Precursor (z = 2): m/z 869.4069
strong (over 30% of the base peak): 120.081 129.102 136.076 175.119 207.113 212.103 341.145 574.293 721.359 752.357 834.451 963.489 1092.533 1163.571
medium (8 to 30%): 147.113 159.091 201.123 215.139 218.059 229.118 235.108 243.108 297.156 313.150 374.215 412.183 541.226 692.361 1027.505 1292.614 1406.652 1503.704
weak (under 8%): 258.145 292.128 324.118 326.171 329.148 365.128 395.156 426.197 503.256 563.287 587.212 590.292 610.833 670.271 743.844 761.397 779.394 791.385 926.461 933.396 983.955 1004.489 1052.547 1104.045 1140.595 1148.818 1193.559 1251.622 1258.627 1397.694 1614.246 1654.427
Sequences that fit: {"AYPNEAEELFAEAQR": "99%"}
Mass error: -0.8 ppm | Matched intensity: 68% | Cleavages seen: 12 of 14 | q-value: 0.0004 | Stretches of unproven order: A1-Y2, A13-Q14
Matched peaks:
- 175.119: y1
- 374.215: y3
- 503.256: y4
- 574.293: y5
- 721.359: y6
- 834.451: y7
- 963.489: y8
- 1092.533: y9
- 1163.571: y10
- 1292.614: y11
- 1406.652: y12
- 1503.704: y13
- 752.357: y13²⁺
- 235.108: b2
- 743.844: y13-NH3²⁺
- 207.113: a2
- 212.103: int PN
- 329.148: int EAQ
- 341.145: int PNE
- 412.183: int PNEA
- 541.226: int PNEAE
- 670.271: int PNEAEE
- 120.081: Imm-F
- 136.076: Imm-Y

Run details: Proteins were cut into peptides with trypsin. The data come from Q Exactive HF.